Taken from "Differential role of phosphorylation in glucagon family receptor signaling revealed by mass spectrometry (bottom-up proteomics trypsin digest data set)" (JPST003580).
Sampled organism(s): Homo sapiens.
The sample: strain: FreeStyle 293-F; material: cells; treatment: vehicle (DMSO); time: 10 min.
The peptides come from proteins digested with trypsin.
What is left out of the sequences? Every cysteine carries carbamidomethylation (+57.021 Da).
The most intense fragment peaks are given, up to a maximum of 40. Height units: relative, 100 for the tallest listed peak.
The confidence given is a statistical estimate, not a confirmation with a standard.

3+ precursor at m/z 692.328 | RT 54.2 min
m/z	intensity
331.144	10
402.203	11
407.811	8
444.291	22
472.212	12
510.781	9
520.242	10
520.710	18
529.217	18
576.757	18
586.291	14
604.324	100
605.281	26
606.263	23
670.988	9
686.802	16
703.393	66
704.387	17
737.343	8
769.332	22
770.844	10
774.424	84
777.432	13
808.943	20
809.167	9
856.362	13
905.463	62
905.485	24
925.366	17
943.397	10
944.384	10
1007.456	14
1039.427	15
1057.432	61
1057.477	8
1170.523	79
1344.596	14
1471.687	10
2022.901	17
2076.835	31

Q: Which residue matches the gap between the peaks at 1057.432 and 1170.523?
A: Taking the difference yields 113.091, in agreement with leucine or isoleucine (L/I), residue mass 113.084.

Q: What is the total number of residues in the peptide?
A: Residues: 18.

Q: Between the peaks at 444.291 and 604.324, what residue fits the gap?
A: The residue mass of cysteine (C) with carbamidomethylation is 160.031, which matches the gap of 160.033.

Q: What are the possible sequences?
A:
* FHSAYYSSNLMAVCVLGR	very high

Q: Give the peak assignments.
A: 331.144 [AVC internal], 444.291 [y4], 520.710 [b9-NH3^2+], 529.217 [b9^2+], 576.757 [b10-H2O^2+], 604.324 [y5], 606.263 [b5], 686.802 [b12^2+], 703.393 [y6], 769.332 [b6], 774.424 [y7], 856.362 [b7], 905.463 [y8], 925.366 [b8-H2O], 943.397 [b8], 1039.427 [b9-H2O], 1057.432 [b9], 1170.523 [b10], 1471.687 [b13]

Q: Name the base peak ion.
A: m/z 604.324, ion y5, the last 5 residues (CVLGR), charge 1+.